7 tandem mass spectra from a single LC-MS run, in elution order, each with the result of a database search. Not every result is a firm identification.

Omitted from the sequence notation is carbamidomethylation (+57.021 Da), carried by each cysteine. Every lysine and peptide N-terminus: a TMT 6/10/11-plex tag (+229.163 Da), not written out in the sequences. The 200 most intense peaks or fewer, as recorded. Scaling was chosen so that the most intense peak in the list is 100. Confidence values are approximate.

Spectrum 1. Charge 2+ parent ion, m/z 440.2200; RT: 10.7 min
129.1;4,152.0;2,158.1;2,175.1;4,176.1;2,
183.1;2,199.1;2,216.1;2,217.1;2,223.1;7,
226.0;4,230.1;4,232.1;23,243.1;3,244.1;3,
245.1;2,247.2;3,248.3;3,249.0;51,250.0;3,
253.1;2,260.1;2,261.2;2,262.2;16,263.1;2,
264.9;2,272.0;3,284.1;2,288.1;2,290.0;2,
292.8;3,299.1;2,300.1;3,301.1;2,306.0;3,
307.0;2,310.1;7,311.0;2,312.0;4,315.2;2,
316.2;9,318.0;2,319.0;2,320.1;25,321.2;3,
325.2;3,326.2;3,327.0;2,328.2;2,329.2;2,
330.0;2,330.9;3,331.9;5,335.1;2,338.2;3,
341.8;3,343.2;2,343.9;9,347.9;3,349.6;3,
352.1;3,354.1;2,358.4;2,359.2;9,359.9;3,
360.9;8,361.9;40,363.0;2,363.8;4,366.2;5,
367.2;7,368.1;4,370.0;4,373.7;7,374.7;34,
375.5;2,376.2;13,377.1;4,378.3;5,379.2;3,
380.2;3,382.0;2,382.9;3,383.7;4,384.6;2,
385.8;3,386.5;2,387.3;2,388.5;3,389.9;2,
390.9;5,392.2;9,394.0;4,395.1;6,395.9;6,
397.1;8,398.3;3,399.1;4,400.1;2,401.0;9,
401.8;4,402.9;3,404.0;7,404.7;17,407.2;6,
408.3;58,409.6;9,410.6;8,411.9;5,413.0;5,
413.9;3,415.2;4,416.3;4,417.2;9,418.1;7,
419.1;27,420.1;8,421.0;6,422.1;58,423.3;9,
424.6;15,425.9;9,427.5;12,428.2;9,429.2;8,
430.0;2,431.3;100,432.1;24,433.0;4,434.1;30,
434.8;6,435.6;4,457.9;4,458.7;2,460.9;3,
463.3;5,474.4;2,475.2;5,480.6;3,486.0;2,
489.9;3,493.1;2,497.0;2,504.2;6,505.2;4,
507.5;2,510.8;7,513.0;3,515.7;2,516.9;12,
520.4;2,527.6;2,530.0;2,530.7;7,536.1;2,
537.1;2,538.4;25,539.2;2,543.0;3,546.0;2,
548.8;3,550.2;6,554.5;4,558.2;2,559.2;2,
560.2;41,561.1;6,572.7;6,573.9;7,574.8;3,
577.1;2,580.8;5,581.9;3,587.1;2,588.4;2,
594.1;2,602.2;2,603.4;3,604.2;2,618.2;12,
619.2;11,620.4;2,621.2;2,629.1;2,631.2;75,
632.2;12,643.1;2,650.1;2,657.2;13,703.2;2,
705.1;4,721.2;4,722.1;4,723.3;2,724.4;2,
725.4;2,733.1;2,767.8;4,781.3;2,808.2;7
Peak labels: no ion series assigned
Suggested sequence: unidentified

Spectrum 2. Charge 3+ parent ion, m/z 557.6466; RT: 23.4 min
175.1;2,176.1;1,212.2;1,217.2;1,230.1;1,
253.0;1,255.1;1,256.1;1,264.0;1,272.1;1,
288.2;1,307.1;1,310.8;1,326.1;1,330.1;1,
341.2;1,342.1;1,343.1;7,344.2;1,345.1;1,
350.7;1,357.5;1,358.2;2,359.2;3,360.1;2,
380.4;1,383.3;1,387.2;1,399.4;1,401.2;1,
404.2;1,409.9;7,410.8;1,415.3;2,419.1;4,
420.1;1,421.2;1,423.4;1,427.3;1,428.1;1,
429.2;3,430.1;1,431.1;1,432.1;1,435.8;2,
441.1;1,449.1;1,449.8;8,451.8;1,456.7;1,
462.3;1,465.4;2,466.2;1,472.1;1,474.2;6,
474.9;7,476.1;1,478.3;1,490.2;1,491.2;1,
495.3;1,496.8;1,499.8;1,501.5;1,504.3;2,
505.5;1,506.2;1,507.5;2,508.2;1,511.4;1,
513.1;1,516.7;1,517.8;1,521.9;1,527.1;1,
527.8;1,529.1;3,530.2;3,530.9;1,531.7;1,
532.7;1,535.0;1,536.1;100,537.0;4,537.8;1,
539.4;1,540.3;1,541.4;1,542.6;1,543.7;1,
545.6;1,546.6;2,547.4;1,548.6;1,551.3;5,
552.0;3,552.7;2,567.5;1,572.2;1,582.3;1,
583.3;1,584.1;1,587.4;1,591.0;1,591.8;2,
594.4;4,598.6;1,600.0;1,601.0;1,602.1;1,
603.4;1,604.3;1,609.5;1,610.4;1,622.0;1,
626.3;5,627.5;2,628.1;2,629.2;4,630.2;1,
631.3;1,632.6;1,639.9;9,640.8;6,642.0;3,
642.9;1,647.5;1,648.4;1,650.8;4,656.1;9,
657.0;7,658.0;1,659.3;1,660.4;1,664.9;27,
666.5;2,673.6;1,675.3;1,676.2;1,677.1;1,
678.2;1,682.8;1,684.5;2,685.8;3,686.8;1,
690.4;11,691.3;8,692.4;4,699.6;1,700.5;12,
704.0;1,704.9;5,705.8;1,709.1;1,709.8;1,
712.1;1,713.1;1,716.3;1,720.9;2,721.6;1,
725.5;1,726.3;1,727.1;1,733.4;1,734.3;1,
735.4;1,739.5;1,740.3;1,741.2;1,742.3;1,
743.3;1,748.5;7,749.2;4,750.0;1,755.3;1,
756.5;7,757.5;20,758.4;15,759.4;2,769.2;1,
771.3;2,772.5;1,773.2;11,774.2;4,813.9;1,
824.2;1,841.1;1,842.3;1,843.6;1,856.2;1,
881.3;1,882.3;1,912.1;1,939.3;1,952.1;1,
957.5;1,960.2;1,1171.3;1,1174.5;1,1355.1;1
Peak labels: 664.9 b10²⁺, 700.5 b11²⁺, 773.2 y7, 656.1 b10-H2O²⁺, 449.8 b6²⁺, 343.1 y3, 774.2 y7 M+1, 629.2 b4, 552.0 p-H2O³⁺, 529.1 y5, 429.2 b2, 358.2 b1, 175.1 y1, 630.2 b4 M+1, 430.1 b2 M+1
Suggested sequence: QAEALRPFGEAPR - 90%
Elemental formula: C71[13C]4H120N21[15N]O21 | Precursor mass error: +4.6 ppm | Matched intensity: 20% | Bond coverage: 8 of 12 | Order taken from the database: E3-A4, L5-R6, P7-F8, G9-E10

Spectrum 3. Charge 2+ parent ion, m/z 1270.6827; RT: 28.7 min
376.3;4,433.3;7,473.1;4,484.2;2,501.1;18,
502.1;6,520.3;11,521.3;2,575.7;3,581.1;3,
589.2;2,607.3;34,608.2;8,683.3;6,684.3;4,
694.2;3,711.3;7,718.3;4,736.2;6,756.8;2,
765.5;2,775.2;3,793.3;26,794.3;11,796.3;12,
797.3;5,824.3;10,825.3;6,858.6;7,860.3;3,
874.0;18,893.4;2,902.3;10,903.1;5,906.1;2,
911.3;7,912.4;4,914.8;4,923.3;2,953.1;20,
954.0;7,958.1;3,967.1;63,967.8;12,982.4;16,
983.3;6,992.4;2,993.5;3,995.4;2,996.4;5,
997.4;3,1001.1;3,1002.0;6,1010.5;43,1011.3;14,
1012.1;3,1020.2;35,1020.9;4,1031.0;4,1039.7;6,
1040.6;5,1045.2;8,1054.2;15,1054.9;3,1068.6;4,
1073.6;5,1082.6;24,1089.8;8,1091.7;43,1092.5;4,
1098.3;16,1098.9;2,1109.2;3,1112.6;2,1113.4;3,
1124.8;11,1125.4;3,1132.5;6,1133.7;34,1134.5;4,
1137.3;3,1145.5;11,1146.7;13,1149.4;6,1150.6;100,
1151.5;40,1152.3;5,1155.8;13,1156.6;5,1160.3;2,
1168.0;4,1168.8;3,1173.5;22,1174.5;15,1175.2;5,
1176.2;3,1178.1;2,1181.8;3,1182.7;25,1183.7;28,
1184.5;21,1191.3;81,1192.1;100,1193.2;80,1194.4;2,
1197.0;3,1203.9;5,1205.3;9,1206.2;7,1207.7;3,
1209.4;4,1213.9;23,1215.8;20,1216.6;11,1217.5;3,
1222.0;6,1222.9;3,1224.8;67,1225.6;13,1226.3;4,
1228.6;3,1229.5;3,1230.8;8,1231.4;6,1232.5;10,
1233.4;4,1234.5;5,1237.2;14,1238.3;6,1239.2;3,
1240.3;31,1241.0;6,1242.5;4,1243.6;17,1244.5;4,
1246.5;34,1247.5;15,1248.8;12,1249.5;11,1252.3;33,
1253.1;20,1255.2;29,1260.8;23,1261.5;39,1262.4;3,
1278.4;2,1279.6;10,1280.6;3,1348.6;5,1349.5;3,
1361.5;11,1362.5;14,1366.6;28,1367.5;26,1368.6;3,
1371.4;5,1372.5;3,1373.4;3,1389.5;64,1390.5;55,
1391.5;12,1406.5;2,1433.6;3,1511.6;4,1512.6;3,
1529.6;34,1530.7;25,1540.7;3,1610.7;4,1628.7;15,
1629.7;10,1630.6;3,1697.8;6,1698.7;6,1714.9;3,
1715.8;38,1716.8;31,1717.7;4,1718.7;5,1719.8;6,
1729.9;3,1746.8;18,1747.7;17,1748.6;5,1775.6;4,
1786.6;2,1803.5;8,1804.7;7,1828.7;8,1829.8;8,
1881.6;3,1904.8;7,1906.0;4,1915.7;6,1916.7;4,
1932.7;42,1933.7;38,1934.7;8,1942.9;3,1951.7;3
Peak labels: no ion series assigned
Suggested sequence: none found

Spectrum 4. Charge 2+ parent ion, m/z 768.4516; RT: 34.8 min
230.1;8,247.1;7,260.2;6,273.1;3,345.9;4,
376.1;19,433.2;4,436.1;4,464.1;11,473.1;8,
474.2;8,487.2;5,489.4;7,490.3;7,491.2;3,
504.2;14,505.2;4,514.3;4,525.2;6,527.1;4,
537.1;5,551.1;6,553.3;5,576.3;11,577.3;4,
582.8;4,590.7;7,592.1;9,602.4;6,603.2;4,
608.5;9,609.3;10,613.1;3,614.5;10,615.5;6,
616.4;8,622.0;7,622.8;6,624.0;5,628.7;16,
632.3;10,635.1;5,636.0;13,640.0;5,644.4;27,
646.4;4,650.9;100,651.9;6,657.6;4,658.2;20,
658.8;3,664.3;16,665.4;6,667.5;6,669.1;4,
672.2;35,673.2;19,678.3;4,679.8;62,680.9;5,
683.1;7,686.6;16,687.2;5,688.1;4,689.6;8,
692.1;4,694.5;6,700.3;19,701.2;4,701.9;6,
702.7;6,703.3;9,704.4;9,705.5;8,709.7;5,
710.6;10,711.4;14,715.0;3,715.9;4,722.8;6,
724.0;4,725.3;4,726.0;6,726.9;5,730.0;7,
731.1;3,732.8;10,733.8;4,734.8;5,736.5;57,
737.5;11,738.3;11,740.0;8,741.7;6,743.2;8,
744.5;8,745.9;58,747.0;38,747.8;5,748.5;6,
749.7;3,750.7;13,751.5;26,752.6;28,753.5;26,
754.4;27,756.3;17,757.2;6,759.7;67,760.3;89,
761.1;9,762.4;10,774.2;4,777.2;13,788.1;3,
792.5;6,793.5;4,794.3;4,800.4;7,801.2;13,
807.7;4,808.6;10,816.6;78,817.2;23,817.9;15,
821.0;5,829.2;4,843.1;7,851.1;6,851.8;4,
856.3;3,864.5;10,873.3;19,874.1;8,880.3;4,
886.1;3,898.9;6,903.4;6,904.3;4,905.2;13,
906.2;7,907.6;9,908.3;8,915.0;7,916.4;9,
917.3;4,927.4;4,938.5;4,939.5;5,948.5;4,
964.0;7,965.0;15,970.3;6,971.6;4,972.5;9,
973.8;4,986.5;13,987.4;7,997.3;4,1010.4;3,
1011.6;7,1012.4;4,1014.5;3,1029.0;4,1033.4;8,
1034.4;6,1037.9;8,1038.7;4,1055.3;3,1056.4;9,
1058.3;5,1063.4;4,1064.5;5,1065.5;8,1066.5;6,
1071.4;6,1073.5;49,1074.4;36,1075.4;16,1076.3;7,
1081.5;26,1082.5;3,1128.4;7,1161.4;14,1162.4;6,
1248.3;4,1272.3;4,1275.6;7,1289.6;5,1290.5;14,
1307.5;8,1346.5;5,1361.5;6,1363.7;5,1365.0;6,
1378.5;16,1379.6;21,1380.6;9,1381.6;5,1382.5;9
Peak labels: no ion series assigned
Suggested sequence: unknown

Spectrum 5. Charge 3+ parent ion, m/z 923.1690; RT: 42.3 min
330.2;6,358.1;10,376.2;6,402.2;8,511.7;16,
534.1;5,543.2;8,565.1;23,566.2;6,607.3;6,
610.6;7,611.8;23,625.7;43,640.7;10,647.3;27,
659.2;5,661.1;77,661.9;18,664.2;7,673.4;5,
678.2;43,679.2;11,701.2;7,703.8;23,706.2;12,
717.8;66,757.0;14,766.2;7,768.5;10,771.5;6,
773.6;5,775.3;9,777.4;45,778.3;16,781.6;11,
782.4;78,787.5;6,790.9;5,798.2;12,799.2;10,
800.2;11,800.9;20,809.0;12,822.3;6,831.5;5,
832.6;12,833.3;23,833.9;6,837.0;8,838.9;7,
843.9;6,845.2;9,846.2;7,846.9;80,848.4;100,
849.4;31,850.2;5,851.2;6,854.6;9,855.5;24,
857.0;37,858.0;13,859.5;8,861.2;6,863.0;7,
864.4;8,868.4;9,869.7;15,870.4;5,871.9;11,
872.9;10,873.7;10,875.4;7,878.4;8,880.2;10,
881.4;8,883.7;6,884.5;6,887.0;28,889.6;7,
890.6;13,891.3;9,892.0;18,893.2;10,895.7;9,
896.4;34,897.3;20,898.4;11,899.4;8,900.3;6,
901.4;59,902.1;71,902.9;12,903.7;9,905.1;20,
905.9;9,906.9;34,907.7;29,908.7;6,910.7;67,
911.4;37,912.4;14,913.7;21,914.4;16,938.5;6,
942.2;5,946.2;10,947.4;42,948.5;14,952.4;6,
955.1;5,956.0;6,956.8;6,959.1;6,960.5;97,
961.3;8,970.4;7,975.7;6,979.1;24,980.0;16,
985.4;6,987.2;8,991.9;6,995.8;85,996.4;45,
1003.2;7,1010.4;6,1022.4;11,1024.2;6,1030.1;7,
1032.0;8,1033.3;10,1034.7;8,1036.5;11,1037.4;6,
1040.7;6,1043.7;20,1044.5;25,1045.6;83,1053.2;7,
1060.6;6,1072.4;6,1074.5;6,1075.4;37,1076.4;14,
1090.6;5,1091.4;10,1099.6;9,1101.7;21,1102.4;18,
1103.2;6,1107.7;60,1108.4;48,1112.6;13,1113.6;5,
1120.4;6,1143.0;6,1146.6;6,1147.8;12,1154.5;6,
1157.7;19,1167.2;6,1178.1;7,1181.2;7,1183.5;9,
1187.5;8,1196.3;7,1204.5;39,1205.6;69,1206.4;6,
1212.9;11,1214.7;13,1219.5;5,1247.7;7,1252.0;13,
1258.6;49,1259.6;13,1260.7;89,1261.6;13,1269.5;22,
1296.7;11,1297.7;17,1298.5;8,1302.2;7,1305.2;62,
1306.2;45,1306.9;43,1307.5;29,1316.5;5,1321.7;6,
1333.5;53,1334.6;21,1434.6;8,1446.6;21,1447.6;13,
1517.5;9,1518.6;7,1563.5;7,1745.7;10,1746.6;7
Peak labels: no ion series assigned
Suggested sequence: none found

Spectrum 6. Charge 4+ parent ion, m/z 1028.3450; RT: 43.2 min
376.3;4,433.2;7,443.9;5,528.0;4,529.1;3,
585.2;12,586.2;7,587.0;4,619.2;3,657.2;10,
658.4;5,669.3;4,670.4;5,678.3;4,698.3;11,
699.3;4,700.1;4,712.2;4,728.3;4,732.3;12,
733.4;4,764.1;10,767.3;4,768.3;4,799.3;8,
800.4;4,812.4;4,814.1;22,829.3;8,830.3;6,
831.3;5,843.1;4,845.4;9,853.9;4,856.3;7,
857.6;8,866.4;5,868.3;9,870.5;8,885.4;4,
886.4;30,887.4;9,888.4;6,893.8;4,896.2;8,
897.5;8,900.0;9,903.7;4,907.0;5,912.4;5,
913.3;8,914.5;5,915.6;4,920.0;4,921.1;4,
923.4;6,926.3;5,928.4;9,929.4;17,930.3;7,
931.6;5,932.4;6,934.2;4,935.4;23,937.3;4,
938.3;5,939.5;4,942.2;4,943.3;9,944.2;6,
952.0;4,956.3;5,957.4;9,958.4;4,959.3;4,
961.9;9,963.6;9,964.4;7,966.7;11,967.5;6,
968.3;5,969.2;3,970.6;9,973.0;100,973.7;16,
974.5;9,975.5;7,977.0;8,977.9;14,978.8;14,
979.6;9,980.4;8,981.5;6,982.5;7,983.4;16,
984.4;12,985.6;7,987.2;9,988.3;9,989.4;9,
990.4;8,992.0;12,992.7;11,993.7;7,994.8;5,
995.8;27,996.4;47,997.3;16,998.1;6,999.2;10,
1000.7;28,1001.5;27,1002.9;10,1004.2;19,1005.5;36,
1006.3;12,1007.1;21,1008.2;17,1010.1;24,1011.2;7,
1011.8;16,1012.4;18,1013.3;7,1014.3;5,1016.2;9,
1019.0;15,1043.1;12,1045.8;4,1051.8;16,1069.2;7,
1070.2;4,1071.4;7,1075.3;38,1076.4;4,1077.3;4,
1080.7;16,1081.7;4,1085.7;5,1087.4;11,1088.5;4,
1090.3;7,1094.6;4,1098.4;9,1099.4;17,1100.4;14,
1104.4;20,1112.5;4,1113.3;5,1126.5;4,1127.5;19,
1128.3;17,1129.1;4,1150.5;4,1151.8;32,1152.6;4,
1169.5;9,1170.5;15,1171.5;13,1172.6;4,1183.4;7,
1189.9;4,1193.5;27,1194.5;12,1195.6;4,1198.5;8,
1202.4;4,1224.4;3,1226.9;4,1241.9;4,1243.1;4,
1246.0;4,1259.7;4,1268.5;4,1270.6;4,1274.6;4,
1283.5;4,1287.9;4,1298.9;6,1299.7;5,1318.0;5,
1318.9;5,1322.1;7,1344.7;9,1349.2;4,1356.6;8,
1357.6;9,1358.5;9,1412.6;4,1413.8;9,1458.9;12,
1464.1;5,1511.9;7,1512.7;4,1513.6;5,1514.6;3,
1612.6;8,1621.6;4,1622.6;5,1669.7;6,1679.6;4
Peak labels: 973.0 y22³⁺, 996.4 b7, 886.4 y12²⁺, 935.4 b15²⁺, 997.3 b7 M+1, 1458.9 y22²⁺ or b11, 992.0 b16²⁺, 764.1 y10²⁺, 1357.6 b10, 1358.5 b10 M+1, 376.3 y1
Suggested sequence: FNSSSLMVVYTPISNLTQQIMNKTALAPLLK - 35%; something else - 65%

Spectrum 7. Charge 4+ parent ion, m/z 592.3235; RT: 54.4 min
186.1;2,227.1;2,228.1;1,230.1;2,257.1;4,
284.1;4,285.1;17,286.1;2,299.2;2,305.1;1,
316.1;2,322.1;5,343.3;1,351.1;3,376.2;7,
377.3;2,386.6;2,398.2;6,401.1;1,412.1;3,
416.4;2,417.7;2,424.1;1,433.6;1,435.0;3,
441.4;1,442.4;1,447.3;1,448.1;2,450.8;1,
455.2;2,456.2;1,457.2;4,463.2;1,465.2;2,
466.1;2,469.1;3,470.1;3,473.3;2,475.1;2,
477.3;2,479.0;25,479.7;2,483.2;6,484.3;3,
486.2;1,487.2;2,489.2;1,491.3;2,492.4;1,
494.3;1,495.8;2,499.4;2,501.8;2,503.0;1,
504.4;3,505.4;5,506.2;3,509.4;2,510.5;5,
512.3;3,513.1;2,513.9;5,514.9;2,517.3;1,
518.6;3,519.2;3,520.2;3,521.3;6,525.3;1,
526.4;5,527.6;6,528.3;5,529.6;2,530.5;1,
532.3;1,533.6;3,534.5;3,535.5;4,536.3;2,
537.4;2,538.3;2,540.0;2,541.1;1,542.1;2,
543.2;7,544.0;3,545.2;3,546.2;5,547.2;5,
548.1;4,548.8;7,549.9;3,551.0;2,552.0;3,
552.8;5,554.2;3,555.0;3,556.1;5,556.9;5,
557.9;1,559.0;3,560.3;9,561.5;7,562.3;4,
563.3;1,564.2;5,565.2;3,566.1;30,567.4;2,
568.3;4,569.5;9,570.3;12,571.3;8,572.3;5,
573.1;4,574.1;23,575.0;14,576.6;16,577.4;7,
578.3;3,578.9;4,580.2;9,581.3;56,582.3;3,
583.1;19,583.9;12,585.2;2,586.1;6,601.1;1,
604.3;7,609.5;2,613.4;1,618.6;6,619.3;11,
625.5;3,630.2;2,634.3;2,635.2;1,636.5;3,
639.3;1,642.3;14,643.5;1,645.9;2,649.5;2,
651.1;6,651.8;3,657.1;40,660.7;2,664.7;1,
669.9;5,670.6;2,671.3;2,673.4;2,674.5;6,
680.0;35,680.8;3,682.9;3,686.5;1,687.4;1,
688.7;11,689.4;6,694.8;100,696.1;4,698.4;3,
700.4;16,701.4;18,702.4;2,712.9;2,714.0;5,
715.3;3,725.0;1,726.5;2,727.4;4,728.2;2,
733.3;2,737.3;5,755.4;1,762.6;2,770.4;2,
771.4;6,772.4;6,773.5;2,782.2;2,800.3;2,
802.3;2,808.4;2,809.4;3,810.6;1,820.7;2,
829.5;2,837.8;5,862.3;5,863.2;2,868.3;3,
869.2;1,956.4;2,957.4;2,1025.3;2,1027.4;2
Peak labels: no ion series assigned
Suggested sequence: no confident match

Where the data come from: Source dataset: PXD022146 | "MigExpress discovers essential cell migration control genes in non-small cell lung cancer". The specimen is from Homo sapiens. Urea lysis, in-solution tryptic digestion, SepPAK cleanup, TMT10plex labelling, trimodal mixed-mode fractionation into 32 fractions; DDA multi-notch MS3 on Orbitrap Fusion Lumos, 1 h gradient per fraction. Experimental condition: material: cultured cells (cell lysate); medium: RPMI with 10% FBS. Protease used: trypsin. Instrument used: Orbitrap Fusion Lumos. Fragmentation used: CID. Fragment tolerance: 0.5 m/z.